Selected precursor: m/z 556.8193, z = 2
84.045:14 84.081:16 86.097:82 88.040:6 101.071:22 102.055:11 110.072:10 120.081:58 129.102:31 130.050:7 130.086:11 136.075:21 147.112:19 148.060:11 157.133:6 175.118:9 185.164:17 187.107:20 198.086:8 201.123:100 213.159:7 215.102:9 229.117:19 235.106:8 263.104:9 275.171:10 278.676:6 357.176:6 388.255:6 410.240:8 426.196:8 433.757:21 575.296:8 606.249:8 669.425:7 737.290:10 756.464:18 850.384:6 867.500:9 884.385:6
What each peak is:
m/z 201.123: a2
m/z 86.097: imm. L/I
m/z 129.102: y1-H2O
m/z 101.071: imm. Q
m/z 433.757: y8-H2O++
m/z 147.112: y1
m/z 229.117: b2
m/z 756.464: y7
m/z 84.081: imm. K-NH3
m/z 84.045: imm. Q-NH3
m/z 130.086: y1-NH3
m/z 275.171: y2
m/z 867.500: y8-NH3
m/z 426.196: b4-H2O
m/z 410.240: int. PAIQ
m/z 669.425: y6
m/z 388.255: y3
m/z 278.676: y5++
m/z 88.040: a1
m/z 357.176: b3
Ranking:
#1 DIQSLPAIQK | confident, 99%
PTMs: none
Formula: C49H85N13O16
Monoisotopic mass: 1111.6237 Da
Error: +0.3 ppm
Share of listed intensity explained: 63%
Bond coverage: 7 of 9
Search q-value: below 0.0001
From protein: Methionine--tRNA ligase, cytoplasmic (100118578, A0A7M7LKN2)
Observed mass: 1111.624 Da
Residues whose order the peaks leave open: D1-I2, P6-A7

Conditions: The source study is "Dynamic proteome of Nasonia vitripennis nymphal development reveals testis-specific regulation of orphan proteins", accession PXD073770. Source organism: Nasonia vitripennis. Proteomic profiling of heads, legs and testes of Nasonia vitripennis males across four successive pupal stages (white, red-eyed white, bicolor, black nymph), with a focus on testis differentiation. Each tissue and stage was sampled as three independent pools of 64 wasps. The protease used was trypsin. Tandem mass spectra were obtained on Q Exactive HF.